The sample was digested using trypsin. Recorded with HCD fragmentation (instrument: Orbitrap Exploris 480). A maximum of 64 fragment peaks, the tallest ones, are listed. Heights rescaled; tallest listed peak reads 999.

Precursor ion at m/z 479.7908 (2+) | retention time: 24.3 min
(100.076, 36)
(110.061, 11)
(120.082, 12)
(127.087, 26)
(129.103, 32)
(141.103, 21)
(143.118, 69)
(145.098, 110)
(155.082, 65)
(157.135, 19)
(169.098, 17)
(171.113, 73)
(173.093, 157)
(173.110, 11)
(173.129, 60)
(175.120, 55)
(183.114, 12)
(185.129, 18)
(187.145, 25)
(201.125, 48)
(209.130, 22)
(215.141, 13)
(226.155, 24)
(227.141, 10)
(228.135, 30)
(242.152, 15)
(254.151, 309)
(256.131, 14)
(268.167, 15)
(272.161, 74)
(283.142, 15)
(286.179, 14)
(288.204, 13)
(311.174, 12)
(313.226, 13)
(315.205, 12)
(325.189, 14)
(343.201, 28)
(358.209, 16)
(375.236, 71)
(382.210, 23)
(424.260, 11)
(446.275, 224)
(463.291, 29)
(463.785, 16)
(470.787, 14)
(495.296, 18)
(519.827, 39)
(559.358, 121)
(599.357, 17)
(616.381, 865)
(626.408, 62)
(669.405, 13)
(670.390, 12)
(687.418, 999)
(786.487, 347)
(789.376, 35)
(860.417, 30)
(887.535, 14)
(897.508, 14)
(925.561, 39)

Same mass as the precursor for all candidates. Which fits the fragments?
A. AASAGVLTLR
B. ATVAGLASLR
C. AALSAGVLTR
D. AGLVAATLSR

Pick B, ATVAGLASLR. Matched b and y ions stand at 3 for A, 12 for B, 4 for C and 4 for D.

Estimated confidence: very strong, 99%
Labelled peaks: 143.118 = internal VA-CO; 145.098 = a2+; 155.082 = b2-H2O+; 157.135 = internal LA-CO; 171.113 = internal VA; 173.093 = b2+; 173.129 = internal TV-CO; 175.120 = y1+; 183.114 = internal TV-H2O; 185.129 = internal LA; 201.125 = internal TV; 228.135 = internal VAG; 242.152 = internal AGL; 254.151 = b3-H2O+; 272.161 = b3+; 288.204 = y2+; 315.205 = a4+; 325.189 = b4-H2O+; 343.201 = b4+; 358.209 = y3-NH3+; 375.236 = y3+; 382.210 = b5-H2O+; 446.275 = y4+; 470.787 = prec-H2O++; 495.296 = b6-H2O+; 559.358 = y5+; 599.357 = y6-NH3+; 616.381 = y6+; 669.405 = y7-H2O+; 670.390 = y7-NH3+; 687.418 = y7+; 786.487 = y8+; 887.535 = y9+